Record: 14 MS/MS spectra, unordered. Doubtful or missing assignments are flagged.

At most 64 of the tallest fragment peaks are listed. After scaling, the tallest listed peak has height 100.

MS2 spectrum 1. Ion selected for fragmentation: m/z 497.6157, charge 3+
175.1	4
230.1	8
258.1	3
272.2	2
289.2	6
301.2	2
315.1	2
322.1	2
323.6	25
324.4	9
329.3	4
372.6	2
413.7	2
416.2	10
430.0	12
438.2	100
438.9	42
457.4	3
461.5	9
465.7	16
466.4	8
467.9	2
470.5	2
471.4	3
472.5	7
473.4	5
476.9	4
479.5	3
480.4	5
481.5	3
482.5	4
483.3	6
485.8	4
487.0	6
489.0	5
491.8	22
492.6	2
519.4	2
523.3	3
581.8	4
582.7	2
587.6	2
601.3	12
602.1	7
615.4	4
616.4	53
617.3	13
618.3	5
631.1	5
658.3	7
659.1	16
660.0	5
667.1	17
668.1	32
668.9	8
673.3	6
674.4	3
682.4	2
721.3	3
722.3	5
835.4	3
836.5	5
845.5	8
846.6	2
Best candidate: [TMT6plex]-VTAN[Deamidated]NDK[TMT6plex]NR
Match probability: 90%
Other possibilities: [TMT6plex]-VTANN[Deamidated]DK[TMT6plex]NR (confidence 5%)
Source protein: Filamin-A (FLNA, P21333) | Organism: Homo sapiens | Precursor neutral mass: 1489.825 Da
Peak assignments under the best match: [(438.2, "y5^2"), (616.4, "b4"), (323.6, "y3^2"), (491.8, "precursor-H2O^3"), (659.1, "b8^2"), (617.3, "b4+i"), (845.5, "b6"), (483.3, "b3-H2O"), (289.2, "y2"), (175.1, "y1"), (329.3, "b1"), (272.2, "y2-NH3"), (846.6, "b6+i")]

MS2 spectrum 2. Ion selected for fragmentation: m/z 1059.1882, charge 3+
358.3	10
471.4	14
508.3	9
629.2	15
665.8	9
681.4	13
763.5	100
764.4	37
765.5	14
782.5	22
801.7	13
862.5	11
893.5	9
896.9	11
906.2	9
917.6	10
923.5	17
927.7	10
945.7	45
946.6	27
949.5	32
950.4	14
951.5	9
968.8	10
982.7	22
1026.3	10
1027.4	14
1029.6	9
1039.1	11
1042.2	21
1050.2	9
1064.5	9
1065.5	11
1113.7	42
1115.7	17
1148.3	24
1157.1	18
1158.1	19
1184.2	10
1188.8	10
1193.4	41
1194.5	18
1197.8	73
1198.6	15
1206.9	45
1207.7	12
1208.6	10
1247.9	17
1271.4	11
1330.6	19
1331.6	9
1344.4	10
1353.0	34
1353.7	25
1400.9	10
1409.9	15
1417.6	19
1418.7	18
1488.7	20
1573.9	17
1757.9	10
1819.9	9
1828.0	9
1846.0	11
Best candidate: [TMT6plex]-QLPITYPSAEEDLASHEDSVPSAMTTR at M+1
Match probability: 99%
Source protein: Polyhomeotic-like protein 3 (PHC3, Q8NDX5) | Organism: Homo sapiens | Precursor neutral mass: 3174.543 Da (M+1 peak)
Peak assignments: [(763.5, "y7"), (1206.9, "b20^2"), (945.7, "b6"), (1113.7, "b18^2"), (1193.4, "y11"), (764.4, "y7+i"), (1353.0, "y25^2"), (949.5, "y9"), (946.6, "b6+i"), (1148.3, "b19-H2O^2"), (982.7, "b16-H2O^2"), (782.5, "b5"), (1488.7, "y14"), (1330.6, "y12"), (1417.6, "y13"), (1194.5, "y11+i"), (1418.7, "y13+i"), (1157.1, "b19^2"), (923.5, "y17^2 or b15^2"), (1115.7, "y21^2"), (1247.9, "y23^2"), (1573.9, "b12"), (471.4, "b2"), (950.4, "y9+i"), (801.7, "y15^2"), (681.4, "b4"), (1846.0, "y17"), (862.5, "y8"), (917.6, "a6"), (1757.9, "b14"), (358.3, "b1"), (1064.5, "y10"), (665.8, "y12^2 or b10^2"), (508.3, "y4"), (1331.6, "y12+i")]

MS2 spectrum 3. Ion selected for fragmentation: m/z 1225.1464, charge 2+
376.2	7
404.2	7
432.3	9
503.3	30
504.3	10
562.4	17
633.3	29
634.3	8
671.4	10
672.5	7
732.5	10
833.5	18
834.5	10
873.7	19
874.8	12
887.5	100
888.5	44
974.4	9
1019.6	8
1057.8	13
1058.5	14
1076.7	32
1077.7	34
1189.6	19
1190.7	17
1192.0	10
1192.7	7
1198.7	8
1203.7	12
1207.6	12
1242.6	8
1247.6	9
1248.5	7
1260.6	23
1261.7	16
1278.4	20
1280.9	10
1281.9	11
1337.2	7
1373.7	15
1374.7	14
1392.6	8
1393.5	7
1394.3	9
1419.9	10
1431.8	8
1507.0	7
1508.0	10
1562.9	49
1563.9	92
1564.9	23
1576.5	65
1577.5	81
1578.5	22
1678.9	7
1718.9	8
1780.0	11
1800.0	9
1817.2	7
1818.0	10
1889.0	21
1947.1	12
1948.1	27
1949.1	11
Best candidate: [TMT6plex]-DSAPATDGSGTALGWTVAWK[TMT6plex]
Match probability: 99%
Source protein: Streptavidin (P22629) | Organism: Streptomyces avidinii | Precursor neutral mass: 2448.278 Da | Cleavage: one end was not made by the enzyme
Peak assignments: [(887.5, "b7"), (1562.9, "y13"), (888.5, "b7+i"), (1076.7, "y7"), (503.3, "b3"), (633.3, "y3"), (1260.6, "b12"), (1189.6, "y8 or b11"), (833.5, "y5"), (562.4, "y2"), (1261.7, "b12+i"), (1373.7, "b13"), (1374.7, "b13+i"), (1947.1, "y17"), (504.3, "b3+i"), (834.5, "y5+i"), (671.4, "b5"), (732.5, "y4"), (974.4, "y17^2"), (432.3, "b2"), (1242.6, "b12-H2O"), (634.3, "y3+i"), (1019.6, "y6"), (376.2, "y1"), (404.2, "a2")]

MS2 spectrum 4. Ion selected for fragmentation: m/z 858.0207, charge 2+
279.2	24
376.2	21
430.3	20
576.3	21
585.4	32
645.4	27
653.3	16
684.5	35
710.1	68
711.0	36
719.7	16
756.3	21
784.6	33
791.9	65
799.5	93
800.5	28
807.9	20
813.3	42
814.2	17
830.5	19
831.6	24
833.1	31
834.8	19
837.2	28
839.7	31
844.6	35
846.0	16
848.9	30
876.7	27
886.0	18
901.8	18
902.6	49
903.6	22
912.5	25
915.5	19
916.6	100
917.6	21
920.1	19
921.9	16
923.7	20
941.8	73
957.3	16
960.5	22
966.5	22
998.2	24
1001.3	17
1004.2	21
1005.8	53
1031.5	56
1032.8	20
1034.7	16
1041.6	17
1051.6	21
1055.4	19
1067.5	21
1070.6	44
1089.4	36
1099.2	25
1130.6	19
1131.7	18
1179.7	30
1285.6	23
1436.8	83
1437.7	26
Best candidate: [TMT6plex]-LIEVN[Deamidated]GVDLVGK[TMT6plex]
Match probability: 99%
Source protein: Partitioning defective 3 homolog (PARD3, Q8TEW0) | Organism: Homo sapiens | Precursor neutral mass: 1714.027 Da
Peak assignments: [(916.6, "y7"), (799.5, "b5"), (1031.5, "y8"), (1070.6, "b8"), (684.5, "b4"), (585.4, "b3"), (848.9, "precursor-H2O^2"), (800.5, "b5+i"), (645.4, "y4"), (376.2, "y1"), (917.6, "y7+i"), (430.3, "y6^2"), (1130.6, "y9")]

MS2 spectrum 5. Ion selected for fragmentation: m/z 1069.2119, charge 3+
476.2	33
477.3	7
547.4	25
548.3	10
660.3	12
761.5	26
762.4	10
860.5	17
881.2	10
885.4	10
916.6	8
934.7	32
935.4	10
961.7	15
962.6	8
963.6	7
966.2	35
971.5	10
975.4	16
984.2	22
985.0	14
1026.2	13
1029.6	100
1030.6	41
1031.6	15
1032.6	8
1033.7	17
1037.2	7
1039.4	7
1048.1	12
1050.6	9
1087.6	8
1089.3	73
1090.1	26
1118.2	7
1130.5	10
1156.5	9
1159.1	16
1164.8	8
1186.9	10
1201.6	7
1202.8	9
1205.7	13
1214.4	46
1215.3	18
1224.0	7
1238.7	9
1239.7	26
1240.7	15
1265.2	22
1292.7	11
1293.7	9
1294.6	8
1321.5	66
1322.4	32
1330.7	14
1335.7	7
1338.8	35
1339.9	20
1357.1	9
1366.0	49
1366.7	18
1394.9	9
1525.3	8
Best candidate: [TMT6plex]-IVEC[Carbamidomethyl]QGLPIVN[Deamidated]GQC[Carbamidomethyl]DPYATVTLAGPFR
Match probability: 65%
Other possibilities: [TMT6plex]-IVEC[Carbamidomethyl]QGLPIVNGQ[Deamidated]C[Carbamidomethyl]DPYATVTLAGPFR (confidence 5%); other (confidence 30%)
Precursor neutral mass: 3204.614 Da
Peak assignments under the best match: [(1029.6, "b7"), (1089.3, "y20^2"), (1321.5, "b22-H2O^2"), (1366.0, "b23^2"), (1214.4, "b20-H2O^2"), (1030.6, "b7+i"), (1338.8, "b10"), (476.2, "y4"), (934.7, "y17^2"), (1239.7, "b9"), (761.5, "y7"), (547.4, "y5"), (984.2, "y18^2"), (1339.9, "b10+i"), (860.5, "y8"), (1240.7, "b9+i"), (961.7, "y9"), (660.3, "y6"), (1292.7, "y12"), (762.4, "y7+i"), (548.3, "y5+i"), (1293.7, "y12+i"), (1164.8, "b19-H2O^2"), (962.6, "y9+i"), (916.6, "b6"), (1032.6, "y10"), (1087.6, "b17^2"), (477.3, "y4+i")]

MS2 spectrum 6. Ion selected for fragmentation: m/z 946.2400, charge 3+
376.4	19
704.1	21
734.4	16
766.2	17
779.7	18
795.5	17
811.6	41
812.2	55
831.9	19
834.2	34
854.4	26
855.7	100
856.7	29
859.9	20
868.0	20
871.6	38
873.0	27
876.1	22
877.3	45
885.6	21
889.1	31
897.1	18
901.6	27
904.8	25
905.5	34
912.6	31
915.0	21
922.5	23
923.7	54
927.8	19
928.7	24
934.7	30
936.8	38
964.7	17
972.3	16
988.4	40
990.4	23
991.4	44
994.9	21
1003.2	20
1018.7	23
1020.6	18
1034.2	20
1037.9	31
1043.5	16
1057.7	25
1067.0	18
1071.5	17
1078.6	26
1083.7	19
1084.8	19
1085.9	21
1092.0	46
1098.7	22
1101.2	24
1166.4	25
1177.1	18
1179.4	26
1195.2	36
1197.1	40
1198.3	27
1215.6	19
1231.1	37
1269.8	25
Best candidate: [TMT6plex]-VGEAVQNTLGAVVTAIDIPLGLVK[TMT6plex] at M+1
Match probability: 75%
Other possibilities: other (confidence 25%)
Precursor neutral mass: 2835.698 Da (M+1 peak)
Peak assignments: [(855.7, "y6"), (877.3, "b16^2"), (991.4, "b18^2"), (811.6, "b15-H2O^2"), (1197.1, "y9"), (1231.1, "b23^2"), (934.7, "b17^2"), (856.7, "y6+i"), (1198.3, "y9+i"), (1269.8, "b11"), (904.8, "y16^2"), (1083.7, "y8"), (927.8, "b7"), (376.4, "y1"), (795.5, "b6-H2O"), (734.4, "b13^2 or y12^2")]

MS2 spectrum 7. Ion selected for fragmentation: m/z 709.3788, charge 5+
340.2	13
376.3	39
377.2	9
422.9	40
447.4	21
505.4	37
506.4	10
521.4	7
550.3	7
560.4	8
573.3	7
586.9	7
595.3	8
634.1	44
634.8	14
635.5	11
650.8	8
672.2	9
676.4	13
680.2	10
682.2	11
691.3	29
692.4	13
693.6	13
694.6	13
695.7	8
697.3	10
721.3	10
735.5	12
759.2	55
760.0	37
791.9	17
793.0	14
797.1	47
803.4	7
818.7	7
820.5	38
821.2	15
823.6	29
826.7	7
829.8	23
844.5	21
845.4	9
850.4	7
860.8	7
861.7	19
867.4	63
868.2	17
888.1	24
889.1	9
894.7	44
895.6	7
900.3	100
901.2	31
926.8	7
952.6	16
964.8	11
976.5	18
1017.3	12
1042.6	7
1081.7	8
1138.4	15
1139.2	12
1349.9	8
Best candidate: [TMT6plex]-LTEVQDDK[TMT6plex]EEEEEENPLLVPLEEK[TMT6plex] at M+1
Match probability: 98%
Source protein: pre-rRNA 2'-O-ribose RNA methyltransferase FTSJ3 (FTSJ3, Q8IY81) | Organism: Homo sapiens | Precursor neutral mass: 3541.858 Da (M+1 peak)
Peak assignments: [(759.2, "b9^2"), (634.1, "y3 or y9^2"), (422.9, "y5^2"), (376.3, "y1"), (820.5, "y12^2"), (505.4, "y2"), (823.6, "b10^2"), (888.1, "b11^2"), (844.5, "y5"), (952.6, "b12^2"), (1138.4, "b15^2"), (1017.3, "b13^2"), (506.4, "y2+i"), (845.4, "y5+i"), (672.2, "b4"), (377.2, "y1+i"), (1081.7, "b14^2"), (1349.9, "b19^2"), (573.3, "b3"), (826.7, "y5-H2O")]

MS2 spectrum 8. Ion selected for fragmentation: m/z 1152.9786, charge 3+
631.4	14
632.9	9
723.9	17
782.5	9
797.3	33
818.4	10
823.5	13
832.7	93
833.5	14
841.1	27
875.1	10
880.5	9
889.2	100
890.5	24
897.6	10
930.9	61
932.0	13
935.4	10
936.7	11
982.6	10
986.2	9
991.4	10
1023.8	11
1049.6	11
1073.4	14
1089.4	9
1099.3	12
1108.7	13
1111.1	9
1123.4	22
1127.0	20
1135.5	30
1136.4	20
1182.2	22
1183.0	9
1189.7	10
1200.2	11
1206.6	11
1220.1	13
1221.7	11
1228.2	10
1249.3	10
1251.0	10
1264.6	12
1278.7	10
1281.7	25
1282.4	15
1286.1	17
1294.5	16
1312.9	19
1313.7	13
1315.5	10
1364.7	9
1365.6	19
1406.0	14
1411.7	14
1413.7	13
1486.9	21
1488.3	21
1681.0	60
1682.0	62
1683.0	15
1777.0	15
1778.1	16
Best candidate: [TMT6plex]-SLAHLALN[Deamidated]DVSLQALPGDVGNLANLVTLELR
Match probability: 45%
Other possibilities: other (confidence 55%)
Precursor neutral mass: 3455.914 Da
Peak assignments: [(889.2, "b15^2"), (832.7, "b14^2"), (1682.0, "y16+i"), (1681.0, "y16"), (797.3, "b13^2"), (841.1, "y16^2"), (1312.9, "y12"), (1778.1, "b15+i"), (1777.0, "b15"), (1073.4, "b19^2"), (631.4, "y5"), (1411.7, "y13"), (1313.7, "y12+i"), (1413.7, "b26^2"), (1264.6, "b10"), (1023.8, "b18^2"), (1251.0, "b23^2"), (897.6, "y17^2"), (632.9, "b10^2"), (1364.7, "b25^2")]

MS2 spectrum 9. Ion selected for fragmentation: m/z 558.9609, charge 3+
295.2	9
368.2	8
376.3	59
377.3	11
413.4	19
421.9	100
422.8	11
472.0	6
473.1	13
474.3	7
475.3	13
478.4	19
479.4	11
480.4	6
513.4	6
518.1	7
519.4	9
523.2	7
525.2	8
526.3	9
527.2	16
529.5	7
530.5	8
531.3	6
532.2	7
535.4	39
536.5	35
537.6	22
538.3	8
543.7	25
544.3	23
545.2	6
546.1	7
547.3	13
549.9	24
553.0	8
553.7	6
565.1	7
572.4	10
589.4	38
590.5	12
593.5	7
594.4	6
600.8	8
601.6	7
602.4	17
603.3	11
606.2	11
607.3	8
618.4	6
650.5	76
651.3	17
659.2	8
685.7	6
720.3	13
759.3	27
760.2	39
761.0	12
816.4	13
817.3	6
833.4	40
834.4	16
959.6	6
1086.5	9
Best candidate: SSGC[Carbamidomethyl]DVNLPGVNVK[TMT6plex]
Match probability: 90%
Source protein: Neuroblast differentiation-associated protein AHNAK (AHNAK, Q09666) | Organism: Homo sapiens | Precursor neutral mass: 1673.861 Da
Peak assignments: [(421.9, "y6^2"), (650.5, "b13^2"), (376.3, "y1"), (833.4, "b8"), (535.4, "y8^2"), (589.4, "y3"), (543.7, "b11^2"), (478.4, "y7^2"), (834.4, "b8+i"), (720.3, "b7"), (475.3, "y2"), (816.4, "b8-NH3"), (590.5, "y3+i"), (377.3, "y1+i"), (606.2, "b6"), (572.4, "y3-NH3"), (1086.5, "b11"), (295.2, "y3^2"), (600.8, "b12^2"), (817.3, "b8-NH3+i")]

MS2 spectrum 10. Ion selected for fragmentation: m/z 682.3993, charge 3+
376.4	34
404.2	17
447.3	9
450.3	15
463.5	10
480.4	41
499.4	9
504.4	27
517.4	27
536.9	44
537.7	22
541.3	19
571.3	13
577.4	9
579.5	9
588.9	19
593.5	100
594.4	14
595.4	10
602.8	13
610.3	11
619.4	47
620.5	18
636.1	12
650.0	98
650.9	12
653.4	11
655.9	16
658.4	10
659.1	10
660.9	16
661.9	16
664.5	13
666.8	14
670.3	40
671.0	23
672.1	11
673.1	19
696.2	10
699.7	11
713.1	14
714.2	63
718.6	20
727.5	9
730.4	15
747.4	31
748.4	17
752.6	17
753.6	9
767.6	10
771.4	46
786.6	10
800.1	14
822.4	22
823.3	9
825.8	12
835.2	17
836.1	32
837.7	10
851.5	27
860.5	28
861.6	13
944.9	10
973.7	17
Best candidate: [TMT6plex]-GHADIVHLLLQN[Deamidated]GAK[TMT6plex]
Match probability: 99%
Source protein: Kinase D-interacting substrate of 220 kDa (KIDINS220, Q9ULH0) | Organism: Homo sapiens | Precursor neutral mass: 2044.176 Da
Peak assignments: [(593.5, "b9^2"), (650.0, "b10^2"), (714.2, "b11^2"), (619.4, "y4"), (771.4, "b12^2"), (536.9, "b8^2"), (480.4, "b7^2"), (376.4, "y1"), (747.4, "y5"), (860.5, "y6"), (504.4, "y3"), (822.4, "b6"), (718.6, "y11^2"), (620.5, "y4+i"), (973.7, "y7"), (748.4, "y5+i"), (661.9, "y10^2"), (800.1, "b13^2"), (861.6, "y6+i"), (610.3, "b4"), (447.3, "y2"), (823.3, "b6+i")]

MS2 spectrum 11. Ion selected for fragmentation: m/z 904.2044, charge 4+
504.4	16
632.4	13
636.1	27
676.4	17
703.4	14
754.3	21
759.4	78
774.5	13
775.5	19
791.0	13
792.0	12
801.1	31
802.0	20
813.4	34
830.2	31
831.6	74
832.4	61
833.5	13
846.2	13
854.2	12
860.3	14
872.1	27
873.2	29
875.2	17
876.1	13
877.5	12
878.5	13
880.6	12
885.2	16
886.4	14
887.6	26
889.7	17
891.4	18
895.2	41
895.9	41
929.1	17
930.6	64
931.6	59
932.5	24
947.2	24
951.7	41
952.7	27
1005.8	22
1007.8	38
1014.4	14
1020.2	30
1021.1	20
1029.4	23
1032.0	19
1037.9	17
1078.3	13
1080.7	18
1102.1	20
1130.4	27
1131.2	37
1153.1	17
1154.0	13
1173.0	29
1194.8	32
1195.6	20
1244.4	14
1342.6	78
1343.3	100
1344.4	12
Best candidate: [TMT6plex]-SIMAAAGVPVVEGYHGEDQSDQC[Carbamidomethyl]LK[TMT6plex]EHAR at M+1
Match probability: 85%
Other possibilities: other (confidence 15%)
Source protein: Methylcrotonoyl-CoA carboxylase subunit alpha, mitochondrial (MCCC1, Q96RQ3) | Organism: Homo sapiens | Precursor neutral mass: 3612.788 Da (M+1 peak)
Peak assignments: [(1342.6, "y21^2"), (831.6, "b7"), (930.6, "b8"), (951.7, "y14^2"), (895.2, "y21^3"), (813.4, "b7-H2O"), (1194.8, "y18^2"), (801.1, "y11^2"), (1020.2, "y15^2"), (1130.4, "y17^2"), (636.1, "y8^2"), (885.2, "b16^2"), (703.4, "b5"), (1244.4, "y19^2"), (774.5, "b6"), (632.4, "b4")]

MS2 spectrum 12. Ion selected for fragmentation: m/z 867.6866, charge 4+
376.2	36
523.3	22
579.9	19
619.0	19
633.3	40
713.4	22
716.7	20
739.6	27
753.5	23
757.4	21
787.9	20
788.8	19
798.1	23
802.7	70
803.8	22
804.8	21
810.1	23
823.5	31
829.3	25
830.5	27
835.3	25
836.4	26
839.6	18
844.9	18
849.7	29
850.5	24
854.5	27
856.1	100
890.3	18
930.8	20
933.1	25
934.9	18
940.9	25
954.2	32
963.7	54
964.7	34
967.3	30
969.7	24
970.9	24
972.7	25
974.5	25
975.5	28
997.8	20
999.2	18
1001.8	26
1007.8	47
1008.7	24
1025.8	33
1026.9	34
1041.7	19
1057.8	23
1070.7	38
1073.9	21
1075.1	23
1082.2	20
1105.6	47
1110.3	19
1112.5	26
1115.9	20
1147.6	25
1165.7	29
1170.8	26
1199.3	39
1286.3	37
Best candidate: [TMT6plex]-LDLNGNTLGEEGC[Carbamidomethyl]EQLQEVLEGFNMAK[TMT6plex] at M+1
Match probability: 50%
Other possibilities: [TMT6plex]-LDLN[Deamidated]GNTLGEEGC[Carbamidomethyl]EQLQEVLEGFNMAK[TMT6plex] (confidence 15%); other (confidence 35%)
Precursor neutral mass: 3466.717 Da (M+1 peak)
Peak assignments under the best match: [(1199.3, "y19^2"), (1070.7, "b8"), (1286.3, "b21^2"), (376.2, "y1"), (1025.8, "y7"), (1170.8, "y18^2"), (933.1, "y14^2"), (1115.9, "b18^2"), (930.8, "b15^2"), (1041.7, "y16^2"), (839.6, "y5")]

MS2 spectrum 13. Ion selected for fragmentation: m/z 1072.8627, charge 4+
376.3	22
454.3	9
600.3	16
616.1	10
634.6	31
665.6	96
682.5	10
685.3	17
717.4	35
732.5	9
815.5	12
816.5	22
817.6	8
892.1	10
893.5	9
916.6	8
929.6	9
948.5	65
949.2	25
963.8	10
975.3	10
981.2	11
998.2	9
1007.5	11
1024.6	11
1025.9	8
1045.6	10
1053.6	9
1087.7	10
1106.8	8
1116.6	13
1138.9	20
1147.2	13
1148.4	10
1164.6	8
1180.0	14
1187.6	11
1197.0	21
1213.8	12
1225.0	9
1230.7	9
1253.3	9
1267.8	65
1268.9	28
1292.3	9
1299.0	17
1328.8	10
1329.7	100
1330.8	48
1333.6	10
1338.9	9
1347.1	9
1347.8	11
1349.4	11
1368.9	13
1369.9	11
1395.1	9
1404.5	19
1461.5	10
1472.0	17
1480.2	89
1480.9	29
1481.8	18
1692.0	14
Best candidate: [TMT6plex]-VTGISGATAENVPVEQIVENNDIIILTPQILVNNLK[TMT6plex] at M+1
Match probability: 90%
Source protein: Antiviral innate immune response receptor RIG-I (RIGI, O95786) | Organism: Homo sapiens | Precursor neutral mass: 4287.422 Da (M+1 peak)
Peak assignments: [(1329.7, "b12"), (665.6, "b12^2"), (1480.2, "y24^2"), (948.5, "b17^2"), (1267.8, "y9"), (1330.8, "b12+i"), (717.4, "y4"), (634.6, "y9^2"), (1268.9, "y9+i"), (376.3, "y1"), (816.5, "y5"), (1197.0, "y19^2"), (600.3, "b4"), (1147.2, "y18^2"), (1116.6, "b10"), (1368.9, "y10"), (815.5, "b7"), (1369.9, "y10+i"), (892.1, "b16^2"), (1053.6, "b19-H2O^2"), (1230.7, "b11"), (1253.3, "y20^2"), (998.2, "b18^2"), (1347.1, "b24^2"), (929.6, "y6"), (916.6, "b8"), (817.6, "y5+i")]

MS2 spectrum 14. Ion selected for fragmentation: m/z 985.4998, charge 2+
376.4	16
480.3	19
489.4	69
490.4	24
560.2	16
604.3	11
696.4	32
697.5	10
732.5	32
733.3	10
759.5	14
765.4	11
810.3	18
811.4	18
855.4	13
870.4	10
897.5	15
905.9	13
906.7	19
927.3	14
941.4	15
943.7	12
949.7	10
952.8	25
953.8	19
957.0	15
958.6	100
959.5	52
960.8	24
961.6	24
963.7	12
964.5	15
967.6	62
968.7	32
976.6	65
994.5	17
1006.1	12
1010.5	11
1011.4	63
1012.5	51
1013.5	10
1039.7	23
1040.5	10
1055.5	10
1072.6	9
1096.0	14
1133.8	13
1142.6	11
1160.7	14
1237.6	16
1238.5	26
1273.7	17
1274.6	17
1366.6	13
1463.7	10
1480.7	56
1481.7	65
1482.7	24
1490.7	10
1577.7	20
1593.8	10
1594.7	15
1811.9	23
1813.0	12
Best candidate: [TMT6plex]-YSSENSNPEQDLK[TMT6plex] at M+1
Match probability: 55%
Other possibilities: [TMT6plex]-YSSENSN[Deamidated]PEQDLK[TMT6plex] (confidence 35%)
Precursor neutral mass: 1968.985 Da (M+1 peak)
Peak assignments under the best match: [(958.6, "y6"), (489.4, "y2"), (1481.7, "b11+i"), (1011.4, "b7"), (1480.7, "b11"), (959.5, "y6+i"), (1012.5, "b7+i"), (696.4, "b4"), (732.5, "y4"), (490.4, "y2+i"), (480.3, "b2"), (810.3, "b5"), (994.5, "b7-NH3"), (1274.6, "y9+i"), (1273.7, "y9"), (376.4, "y1"), (1237.6, "b9"), (897.5, "b6"), (604.3, "y3"), (1142.6, "y8-NH3"), (697.5, "b4+i"), (733.3, "y4+i"), (1593.8, "b12"), (1463.7, "b11-NH3"), (1072.6, "y7")]

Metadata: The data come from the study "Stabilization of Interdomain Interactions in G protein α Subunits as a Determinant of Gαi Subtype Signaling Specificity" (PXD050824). The material is from Homo sapiens. On-bead tryptic digestion of proximity-labeled proteins, TMT 11-plex labeling, high-pH reversed-phase fractionation into eight fractions; nanoLC C18 50 cm, Orbitrap Fusion with multinotch SPS-MS3 quantitation. Protease used: trypsin. MS instrument: Orbitrap Fusion | fragmentation: CID. Fragment m/z values are accurate only to about 0.5.